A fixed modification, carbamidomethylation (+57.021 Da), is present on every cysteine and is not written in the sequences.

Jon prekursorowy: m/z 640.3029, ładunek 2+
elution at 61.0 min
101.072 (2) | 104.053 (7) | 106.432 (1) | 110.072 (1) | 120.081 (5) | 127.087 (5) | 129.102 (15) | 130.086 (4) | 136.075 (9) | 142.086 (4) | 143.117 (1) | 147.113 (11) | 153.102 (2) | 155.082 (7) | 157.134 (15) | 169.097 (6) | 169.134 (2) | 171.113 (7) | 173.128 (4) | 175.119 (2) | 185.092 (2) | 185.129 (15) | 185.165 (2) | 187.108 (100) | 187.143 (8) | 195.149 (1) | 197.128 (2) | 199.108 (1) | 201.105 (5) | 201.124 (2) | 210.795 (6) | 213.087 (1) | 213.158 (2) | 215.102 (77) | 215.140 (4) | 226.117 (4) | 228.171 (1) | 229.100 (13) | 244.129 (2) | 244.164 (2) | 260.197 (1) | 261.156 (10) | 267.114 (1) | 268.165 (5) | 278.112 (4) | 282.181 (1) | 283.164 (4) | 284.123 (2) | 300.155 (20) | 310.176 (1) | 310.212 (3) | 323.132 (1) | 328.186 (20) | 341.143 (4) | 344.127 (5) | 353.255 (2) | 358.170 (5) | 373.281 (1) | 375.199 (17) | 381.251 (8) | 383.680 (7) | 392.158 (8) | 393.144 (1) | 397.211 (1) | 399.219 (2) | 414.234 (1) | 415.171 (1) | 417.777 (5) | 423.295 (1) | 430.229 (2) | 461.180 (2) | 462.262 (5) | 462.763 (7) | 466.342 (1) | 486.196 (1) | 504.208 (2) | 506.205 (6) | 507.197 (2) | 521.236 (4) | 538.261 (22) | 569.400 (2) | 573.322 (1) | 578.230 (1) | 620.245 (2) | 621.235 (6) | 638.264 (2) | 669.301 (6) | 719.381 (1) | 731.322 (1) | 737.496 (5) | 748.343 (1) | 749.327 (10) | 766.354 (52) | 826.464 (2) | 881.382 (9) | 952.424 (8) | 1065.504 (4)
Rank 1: DVLADPMYNNK
Estimated confidence: high
Mods: none
Formula: C55H86N14O19S
Calculated mass: 1278.5914 Da
Matched intensity: 75%
Cleavages seen: 9 of 10
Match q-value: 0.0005
Residues whose order the peaks leave open: D1-V2
Peak assignments:
m/z 104.053: imm(M)
m/z 129.102: y1-H2O
m/z 130.086: y1-NH3
m/z 136.075: imm(Y)
m/z 147.113: y1
m/z 157.134: int(LA-CO)
m/z 185.092: int(DP-CO)
m/z 185.129: int(LA)
m/z 185.165: int(VL-CO)
m/z 187.108: a2
m/z 201.105: int(PM-CO)
m/z 213.087: int(DP)
m/z 213.158: int(VL)
m/z 215.102: b2
m/z 229.100: int(PM)
m/z 244.129: y2-NH3
m/z 261.156: y2
m/z 278.112: int(YN)
m/z 284.123: int(ADP)
m/z 300.155: int(LAD)
m/z 310.176: b3-H2O
m/z 328.186: b3
m/z 344.127: int(DPM)
m/z 358.170: y3-NH3
m/z 375.199: y3
m/z 383.680: y6^2+
m/z 392.158: int(YNN)
m/z 399.219: b4
m/z 506.205: int(PMYN)
m/z 521.236: y4-NH3
m/z 538.261: y4
m/z 620.245: int(PMYNN)
m/z 669.301: y5
m/z 749.327: y6-NH3
m/z 766.354: y6
m/z 881.382: y7
m/z 952.424: y8
m/z 1065.504: y9

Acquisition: Conditions of this sample: organism: human gut metagenome; material: feces; clinical group: idiopathic REM sleep behaviour disorder. Proteins were subjected to digestion with trypsin. Spectrometer: Q Exactive HF.